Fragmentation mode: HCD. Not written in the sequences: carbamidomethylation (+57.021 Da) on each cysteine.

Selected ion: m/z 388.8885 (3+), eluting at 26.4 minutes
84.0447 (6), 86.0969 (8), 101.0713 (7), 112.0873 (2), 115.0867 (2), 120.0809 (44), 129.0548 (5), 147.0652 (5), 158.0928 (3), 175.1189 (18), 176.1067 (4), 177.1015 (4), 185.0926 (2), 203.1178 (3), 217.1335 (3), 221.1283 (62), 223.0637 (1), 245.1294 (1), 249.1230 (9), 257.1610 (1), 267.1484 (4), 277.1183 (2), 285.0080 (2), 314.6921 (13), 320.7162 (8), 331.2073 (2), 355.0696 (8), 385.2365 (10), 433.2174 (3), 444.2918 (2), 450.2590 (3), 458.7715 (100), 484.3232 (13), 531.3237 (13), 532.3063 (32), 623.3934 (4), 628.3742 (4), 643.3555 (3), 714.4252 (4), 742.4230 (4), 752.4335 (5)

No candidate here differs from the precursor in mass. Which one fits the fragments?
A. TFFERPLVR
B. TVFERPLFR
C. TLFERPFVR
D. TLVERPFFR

Choice A (TFFERPLVR).

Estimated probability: 0.99
Matched peaks: 175.1189 = y1 | 484.3232 = y4 | 320.7162 = y5²⁺ | 385.2365 = y6²⁺ | 458.7715 = y7²⁺ | 532.3063 = y8²⁺ | 249.1230 = b2 | 158.0928 = y1-NH3 | 257.1610 = y2-NH3 | 623.3934 = y5-NH3 | 752.4335 = y6-NH3 | 450.2590 = y7-NH3²⁺ | 221.1283 = a2 | 277.1183 = int FE | 433.2174 = int FER | 84.0447 = E-H2O immonium | 86.0969 = L/I immonium | 112.0873 = R-NH3 immonium | 120.0809 = F immonium